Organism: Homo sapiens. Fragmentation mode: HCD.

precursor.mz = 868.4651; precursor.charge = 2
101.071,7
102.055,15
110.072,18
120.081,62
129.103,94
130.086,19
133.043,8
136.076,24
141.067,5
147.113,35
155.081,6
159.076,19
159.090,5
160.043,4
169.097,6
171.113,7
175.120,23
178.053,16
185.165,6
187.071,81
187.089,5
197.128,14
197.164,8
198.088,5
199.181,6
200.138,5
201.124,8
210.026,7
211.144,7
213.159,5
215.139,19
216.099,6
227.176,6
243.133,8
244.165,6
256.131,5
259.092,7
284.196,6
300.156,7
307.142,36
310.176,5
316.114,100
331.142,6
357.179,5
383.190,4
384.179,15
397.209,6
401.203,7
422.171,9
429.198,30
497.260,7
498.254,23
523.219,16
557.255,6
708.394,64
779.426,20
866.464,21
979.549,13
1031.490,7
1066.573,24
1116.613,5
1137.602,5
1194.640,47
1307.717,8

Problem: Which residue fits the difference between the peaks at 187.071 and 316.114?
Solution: Observed difference: 129.043. Matching residue: glutamate (E). Residue mass: 129.043.

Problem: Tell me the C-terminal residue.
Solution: K, lysine.

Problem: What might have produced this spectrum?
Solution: GEEILGASLSAPLTSYK - probable, 90%

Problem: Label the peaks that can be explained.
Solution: b3 (316.114) | y1-H2O (129.103) | b2 (187.071) | y6 (708.394) | y12 (1194.640) | y1 (147.113) | b4 (429.198) | Imm-Y (136.076) | y10 (1066.573) | y4 (498.254) | y8 (866.464) | y7 (779.426) | a2 (159.076) | y1-NH3 (130.086) | internal LT (215.139) | Imm-E (102.055) | internal LT-H2O (197.128) | y9 (979.549) | y13 (1307.717) | internal EI (243.133) | internal SL (201.124) | internal EE (259.092) | a4 (401.203) | internal PL (211.144) | internal LG (171.113) | internal IL-CO (199.181) | y3 (397.209) | internal GAS (216.099) | internal AP (169.097) | internal ILG (284.196) | internal IL (227.176) | internal SAP (256.131) | y2 (310.176) | y11 (1137.602) | internal GAS-H2O (198.088)

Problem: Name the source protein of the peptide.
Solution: Leucine--tRNA ligase, cytoplasmic (LARS1, Q9P2J5), residues 354 to 370.

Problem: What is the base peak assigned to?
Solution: The annotation at m/z 316.114 is b3, which stands for the first 3 residues (GEE), charge 1+.

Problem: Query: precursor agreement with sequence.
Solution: The calculated m/z comes out at 868.4593, for an error of +6.7 ppm.

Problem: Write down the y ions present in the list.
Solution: y1, y2, y3, y4, y6, y7, y8, y9, y10, y11, y12 and y13.